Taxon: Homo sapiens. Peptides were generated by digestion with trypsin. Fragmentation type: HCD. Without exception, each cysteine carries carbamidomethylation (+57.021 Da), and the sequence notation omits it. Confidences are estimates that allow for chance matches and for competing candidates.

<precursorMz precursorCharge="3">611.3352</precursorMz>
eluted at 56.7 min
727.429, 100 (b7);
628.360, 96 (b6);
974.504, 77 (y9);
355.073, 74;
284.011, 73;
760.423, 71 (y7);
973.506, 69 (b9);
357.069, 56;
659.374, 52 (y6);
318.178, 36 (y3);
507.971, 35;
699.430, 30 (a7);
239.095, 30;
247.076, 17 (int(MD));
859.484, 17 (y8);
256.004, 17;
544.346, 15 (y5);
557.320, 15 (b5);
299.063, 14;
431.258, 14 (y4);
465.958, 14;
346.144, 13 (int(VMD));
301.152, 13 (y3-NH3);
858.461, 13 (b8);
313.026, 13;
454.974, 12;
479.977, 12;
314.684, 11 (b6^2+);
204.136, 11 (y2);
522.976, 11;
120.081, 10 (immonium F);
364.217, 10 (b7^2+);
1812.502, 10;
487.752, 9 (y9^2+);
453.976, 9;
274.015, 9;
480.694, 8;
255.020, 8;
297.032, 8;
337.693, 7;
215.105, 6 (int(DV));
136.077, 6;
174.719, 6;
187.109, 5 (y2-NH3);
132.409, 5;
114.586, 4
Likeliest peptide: RPFGVAVMDVTDIINGK
Estimated probability: 0.99
Modifications: none
Calculated mass: 1830.9662 Da
Precursor error: +9.6 ppm
Matched intensity: 62%